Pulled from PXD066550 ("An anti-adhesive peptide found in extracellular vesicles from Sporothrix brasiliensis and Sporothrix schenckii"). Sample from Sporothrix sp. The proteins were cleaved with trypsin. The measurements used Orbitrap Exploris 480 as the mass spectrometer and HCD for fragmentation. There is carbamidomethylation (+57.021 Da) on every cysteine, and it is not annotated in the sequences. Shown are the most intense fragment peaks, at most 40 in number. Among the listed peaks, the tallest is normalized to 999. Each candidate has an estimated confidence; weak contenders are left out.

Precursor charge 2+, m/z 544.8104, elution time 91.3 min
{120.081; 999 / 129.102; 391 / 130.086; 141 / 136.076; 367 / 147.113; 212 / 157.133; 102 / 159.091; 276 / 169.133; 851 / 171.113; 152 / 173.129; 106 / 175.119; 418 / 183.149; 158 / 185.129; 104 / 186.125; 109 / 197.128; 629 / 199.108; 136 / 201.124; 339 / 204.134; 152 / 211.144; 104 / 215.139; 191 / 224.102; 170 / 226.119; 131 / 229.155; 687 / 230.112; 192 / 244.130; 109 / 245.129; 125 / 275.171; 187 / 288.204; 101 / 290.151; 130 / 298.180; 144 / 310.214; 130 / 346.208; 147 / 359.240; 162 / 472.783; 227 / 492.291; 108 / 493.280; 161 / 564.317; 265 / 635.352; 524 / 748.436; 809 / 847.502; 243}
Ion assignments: 147.113 [y1+ +K]; 204.134 [y2+ +G]; 275.171 [y3+ +A]; 346.208 [y4+ +A]; 493.280 [y5+ +F]; 564.317 [y6+ +A]; 635.352 [y7+ +A]; 748.436 [y8+ +L]; 847.502 [y9+ +V]; 472.783 [y10++ +P]; 129.102 [y1-H2O+]; 130.086 [y1-NH3+]; 186.125 [y2-H2O+]; 224.102 [b2-H2O+]; 290.151 [internal AAF]; 310.214 [internal PVL]; 120.081 [imm. F]
Match: [Carbamyl]-TPVLAAFAAGK
Estimated confidence: 0.90
Modifications: carbamylation on the N-terminus
Calculated mass: 1087.6026 Da
Bonds covered: 10 of 10
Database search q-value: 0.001
Precursor neutral mass: 1087.606 Da
Stretches of unproven order: none